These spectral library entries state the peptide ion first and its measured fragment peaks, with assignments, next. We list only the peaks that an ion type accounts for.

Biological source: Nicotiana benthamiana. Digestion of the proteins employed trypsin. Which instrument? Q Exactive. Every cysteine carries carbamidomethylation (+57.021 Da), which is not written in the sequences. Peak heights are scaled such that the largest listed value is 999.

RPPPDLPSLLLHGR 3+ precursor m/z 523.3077
{110.072, 685} "imm H",{175.119, 999} "y1",{232.140, 221} "y2"
{369.199, 349} "y3",{446.772, 182} "y8^2+",{482.283, 572} "y4"
{563.293, 987} "b5",{595.368, 383} "y5",{676.379, 520} "b6"
{795.486, 271} "y7",{892.539, 213} "y8"
Match confidence: very high

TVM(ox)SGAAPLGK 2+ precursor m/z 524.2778
{129.102, 999} "y1-H2O",{130.086, 378} "y1-NH3",{147.113, 463} "y1"
{173.128, 640} "a2",{186.124, 215} "y2-H2O",{187.108, 90} "y2-NH3"
{201.123, 341} "b2",{204.134, 453} "y2",{240.134, 79} "int. AAP"
{341.697, 63} "y8-H2O^2+",{414.271, 284} "y4",{415.213, 66} "y9-H2O^2+"
{485.304, 70} "y5",{613.373, 93} "y7",{700.398, 181} "y8"
{783.440, 88} "y9-CH4SO",{847.435, 125} "y9"
Match confidence: very high

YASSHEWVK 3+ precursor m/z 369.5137
{102.055, 24} "imm E",{110.071, 142} "imm H",{129.102, 276} "y1-H2O"
{130.086, 195} "y1-NH3",{131.081, 41} "int. AS-CO",{136.076, 999} "imm Y"
{147.113, 248} "y1",{159.076, 29} "int. AS",{159.092, 29} "imm W"
{207.113, 101} "a2",{225.099, 44} "int. SH",{235.104, 33} "b2"
{246.180, 47} "y2",{267.109, 26} "int. HE",{312.128, 16} "int. SSH"
{349.685, 83} "y5^2+",{354.141, 24} "int. SHE",{384.196, 17} "y6-H2O^2+"
{393.200, 65} "y6^2+",{432.261, 44} "y3",{436.716, 66} "y7^2+"
{441.172, 40} "int. SSHE",{453.185, 19} "int. HEW",{472.236, 40} "y8^2+"
{540.221, 19} "int. SHEW",{561.304, 44} "y4",{698.367, 20} "y5"
{785.391, 25} "y6"
Match confidence: very high

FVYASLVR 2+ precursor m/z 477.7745
{120.081, 999} "imm F",{136.076, 324} "imm Y",{158.092, 36} "y1-NH3"
{173.128, 63} "int. SL-CO",{175.119, 239} "y1",{185.164, 63} "int. LV-CO"
{201.123, 45} "int. SL",{213.160, 28} "int. LV",{219.149, 543} "a2"
{247.144, 121} "b2",{257.161, 39} "y2-NH3",{274.187, 53} "y2"
{322.140, 30} "int. YAS",{474.304, 122} "y4",{545.341, 181} "y5"
{708.403, 652} "y6",{807.472, 58} "y7"
Match confidence: very high

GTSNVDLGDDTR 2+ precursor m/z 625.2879
{131.081, 216} "a2",{158.092, 81} "y1-NH3",{159.076, 261} "b2"
{175.119, 463} "y1",{228.098, 142} "b3-H2O",{276.166, 845} "y2"
{391.193, 177} "y3",{442.194, 106} "b5-NH3",{563.241, 539} "y5"
{676.327, 553} "y6",{791.352, 999} "y7",{890.424, 255} "y8"
{1004.456, 103} "y9",{1091.490, 85} "y10"
Match confidence: very high

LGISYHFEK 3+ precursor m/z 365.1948
{110.071, 202} "imm H",{120.081, 71} "imm F",{129.102, 105} "y1-H2O"
{130.086, 103} "y1-NH3",{136.076, 102} "imm Y",{143.118, 999} "a2"
{147.113, 113} "y1",{171.113, 168} "b2",{173.128, 21} "int. IS-CO"
{201.123, 29} "int. IS",{223.107, 103} "int. SY-CO",{251.103, 11} "int. SY"
{257.139, 51} "int. HF-CO",{258.144, 83} "y2-H2O",{276.155, 31} "y2"
{280.644, 39} "y4^2+",{285.134, 125} "int. HF",{301.129, 56} "int. YH"
{362.176, 24} "y5^2+",{370.150, 91} "int. SYH-H2O",{388.161, 249} "int. SYH"
{396.167, 39} "int. HFE-H2O",{405.692, 77} "y6^2+",{414.177, 41} "int. HFE"
{423.223, 138} "y3",{448.196, 31} "int. YHF",{462.235, 18} "y7^2+"
{490.745, 16} "y8^2+",{535.230, 87} "int. SYHF",{542.271, 21} "y4-H2O"
{560.282, 167} "y4",{577.239, 12} "int. YHFE",{705.333, 10} "y5-H2O"
{723.344, 61} "y5",{792.365, 19} "y6-H2O",{810.377, 353} "y6"
Match confidence: very high